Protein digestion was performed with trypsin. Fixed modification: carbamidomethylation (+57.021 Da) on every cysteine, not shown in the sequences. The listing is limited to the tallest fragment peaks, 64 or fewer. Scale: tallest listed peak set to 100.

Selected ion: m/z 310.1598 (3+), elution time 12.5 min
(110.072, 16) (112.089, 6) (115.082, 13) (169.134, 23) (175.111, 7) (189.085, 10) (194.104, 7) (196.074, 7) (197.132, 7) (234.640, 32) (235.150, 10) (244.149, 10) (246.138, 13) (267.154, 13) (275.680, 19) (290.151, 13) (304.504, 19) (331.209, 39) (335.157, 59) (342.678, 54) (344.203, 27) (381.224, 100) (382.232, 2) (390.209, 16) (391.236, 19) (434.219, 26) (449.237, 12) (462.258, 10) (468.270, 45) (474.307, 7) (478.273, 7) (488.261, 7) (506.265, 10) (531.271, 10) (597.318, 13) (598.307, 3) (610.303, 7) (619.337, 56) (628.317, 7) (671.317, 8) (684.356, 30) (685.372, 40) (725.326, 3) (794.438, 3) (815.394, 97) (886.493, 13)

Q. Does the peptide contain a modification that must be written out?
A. No modifications to list.

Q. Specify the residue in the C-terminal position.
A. R (arginine).

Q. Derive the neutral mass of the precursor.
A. Computed: 927.458 Da. Method: (m/z − 1.00728) × 3.

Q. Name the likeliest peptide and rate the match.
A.
- LMSEHGVR | 0.99

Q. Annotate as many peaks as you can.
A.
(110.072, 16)[immonium H] (112.089, 6)[immonium R-NH3] (115.082, 13)[none] (169.134, 23)[none] (175.111, 7)[none] (189.085, 10)[none] (194.104, 7)[none] (196.074, 7)[none] (197.132, 7)[none] (234.640, 32)[y4++] (235.150, 10)[none] (244.149, 10)[none] (246.138, 13)[none] (267.154, 13)[none] (275.680, 19)[none] (290.151, 13)[y5-H2O++] (304.504, 19)[none] (331.209, 39)[y3] (335.157, 59)[none] (342.678, 54)[y6++] (344.203, 27)[none] (381.224, 100)[none] (382.232, 2)[none] (390.209, 16)[none] (391.236, 19)[none] (434.219, 26)[none] (449.237, 12)[none] (462.258, 10)[none] (468.270, 45)[y4] (474.307, 7)[none] (478.273, 7)[none] (488.261, 7)[none] (506.265, 10)[none] (531.271, 10)[none] (597.318, 13)[y5] (598.307, 3)[none] (610.303, 7)[none] (619.337, 56)[none] (628.317, 7)[none] (671.317, 8)[none] (684.356, 30)[y6] (685.372, 40)[none] (725.326, 3)[none] (794.438, 3)[none] (815.394, 97)[y7] (886.493, 13)[none]

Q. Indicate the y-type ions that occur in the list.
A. y3, y4, y5, y6 and y7.

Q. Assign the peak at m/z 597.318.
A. m/z 597.318 is labelled y5, which refers to the last 5 residues (EHGVR), charge 1+.